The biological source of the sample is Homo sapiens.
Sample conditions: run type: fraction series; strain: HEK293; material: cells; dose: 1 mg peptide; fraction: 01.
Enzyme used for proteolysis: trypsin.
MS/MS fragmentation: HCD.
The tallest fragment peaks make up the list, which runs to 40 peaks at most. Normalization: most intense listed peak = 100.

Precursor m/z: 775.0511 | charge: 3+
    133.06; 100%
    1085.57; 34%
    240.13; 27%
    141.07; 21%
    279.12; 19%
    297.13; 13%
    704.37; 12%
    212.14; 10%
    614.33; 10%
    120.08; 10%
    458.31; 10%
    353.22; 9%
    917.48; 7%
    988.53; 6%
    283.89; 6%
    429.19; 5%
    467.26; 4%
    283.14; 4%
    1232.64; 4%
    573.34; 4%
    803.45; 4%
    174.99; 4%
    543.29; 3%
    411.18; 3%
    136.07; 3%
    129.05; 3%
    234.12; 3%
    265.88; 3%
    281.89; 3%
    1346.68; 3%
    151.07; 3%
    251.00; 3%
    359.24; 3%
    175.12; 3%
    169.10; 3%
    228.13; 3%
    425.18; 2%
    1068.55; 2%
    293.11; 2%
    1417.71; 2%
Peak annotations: y10 (1085.57), b2 (240.13), b1 (141.07), y6 (704.37), a2 (212.14), b5 (614.33), immonium F (120.08), y4 (458.31), b3 (353.22), y8 (917.48), y9 (988.53), b4 (467.26), int(PAN) (283.14), y11 (1232.64), y5 (573.34), y7 (803.45), y10^2 (543.29), immonium Y (136.07), y12 (1346.68), y3 (359.24), y1 (175.12), int(PA) (169.10), int(LN) (228.13), int(NFY) (425.18), y10-NH3 (1068.55), int(YE) (293.11), y13 (1417.71)
Proposed sequence: (carb)-PVLNFYEANFPANVMDVIAR
Confidence: firm, 99%
Mods: carbamylation on the N-terminus
Monoisotopic mass: 2322.1467 Da
Matched intensity: 55%
Protein's organism: Homo sapiens